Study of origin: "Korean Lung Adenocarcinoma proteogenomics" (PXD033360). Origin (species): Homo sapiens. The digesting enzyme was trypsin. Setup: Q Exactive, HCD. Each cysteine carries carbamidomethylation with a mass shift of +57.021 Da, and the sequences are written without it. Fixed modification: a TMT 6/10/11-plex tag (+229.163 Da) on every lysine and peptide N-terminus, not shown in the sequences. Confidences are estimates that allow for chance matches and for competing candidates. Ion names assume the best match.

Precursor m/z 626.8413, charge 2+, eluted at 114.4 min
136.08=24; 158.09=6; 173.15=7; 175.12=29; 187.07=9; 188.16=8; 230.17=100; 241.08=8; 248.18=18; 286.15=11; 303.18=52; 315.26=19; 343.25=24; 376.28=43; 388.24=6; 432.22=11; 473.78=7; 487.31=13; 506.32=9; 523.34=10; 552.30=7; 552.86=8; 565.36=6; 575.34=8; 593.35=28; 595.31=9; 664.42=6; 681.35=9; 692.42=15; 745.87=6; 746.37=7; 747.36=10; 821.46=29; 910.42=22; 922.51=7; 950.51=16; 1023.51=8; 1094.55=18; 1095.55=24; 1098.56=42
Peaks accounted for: [(136.08, "Imm-Y"), (158.09, "y(1)-NH3"), (175.12, "y(1)"), (230.17, "whole tag"), (286.15, "y(2)-NH3"), (303.18, "y(2)"), (315.26, "a(1)"), (343.25, "b(1)"), (432.22, "y(3)"), (506.32, "b(2)"), (565.36, "a(3)"), (575.34, "b(3)-H2O"), (593.35, "b(3)"), (664.42, "a(4)"), (692.42, "b(4)"), (747.36, "y(6)"), (821.46, "b(5)"), (910.42, "y(7)"), (922.51, "a(6)"), (950.51, "b(6)")]
Suggested sequence: LYSVEEQR
Confidence in the match: almost certain
Chemical formula: C52[13C]4H90N13[15N]O18 | Precursor mass error: +1.5 ppm | Intensity explained: 62% | Protein match: Echinoderm microtubule-associated protein-like 2 (EML2, O95834) | Residues: 90-97 | Residues the ladder does not order: none